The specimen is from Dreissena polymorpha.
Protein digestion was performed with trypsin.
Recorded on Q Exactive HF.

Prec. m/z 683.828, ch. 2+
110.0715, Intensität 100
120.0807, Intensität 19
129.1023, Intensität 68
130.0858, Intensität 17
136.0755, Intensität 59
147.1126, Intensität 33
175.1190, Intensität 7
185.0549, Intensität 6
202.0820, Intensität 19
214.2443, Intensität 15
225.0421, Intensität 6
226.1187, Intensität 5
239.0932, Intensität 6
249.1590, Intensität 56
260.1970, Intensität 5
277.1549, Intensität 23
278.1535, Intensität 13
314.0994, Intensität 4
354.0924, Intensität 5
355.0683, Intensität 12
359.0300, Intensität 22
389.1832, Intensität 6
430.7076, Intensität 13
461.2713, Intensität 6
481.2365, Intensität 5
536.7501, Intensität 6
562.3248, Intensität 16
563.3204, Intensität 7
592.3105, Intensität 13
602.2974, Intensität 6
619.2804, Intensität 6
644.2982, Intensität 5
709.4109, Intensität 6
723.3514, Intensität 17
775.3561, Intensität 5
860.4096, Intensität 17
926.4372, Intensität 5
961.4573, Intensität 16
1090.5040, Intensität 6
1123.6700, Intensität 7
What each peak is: [(147.1126, "y1 +K"), (278.1535, "y2 +M"), (592.3105, "y5 +SVQ"), (723.3514, "y6 +M"), (860.4096, "y7 +H"), (430.7076, "y7++"), (481.2365, "y8++ +T"), (1090.5040, "y9 +E"), (602.2974, "y10++ +L"), (277.1549, "b2 +YL"), (644.2982, "b5 +ETH"), (775.3561, "b6 +M"), (961.4573, "b8 +SV"), (129.1023, "y1-H2O"), (130.0858, "y1-NH3"), (389.1832, "y3-NH3"), (536.7501, "b9-NH3++"), (249.1590, "a2"), (110.0715, "imm H"), (136.0755, "imm Y")]
Likeliest peptide: YLETHMSVQMK (99%)
Chemical formula: C59H95N15O18S2
Share of listed intensity explained: 73%
Bond coverage: 9 of 10
Stretches of unproven order: S7-V8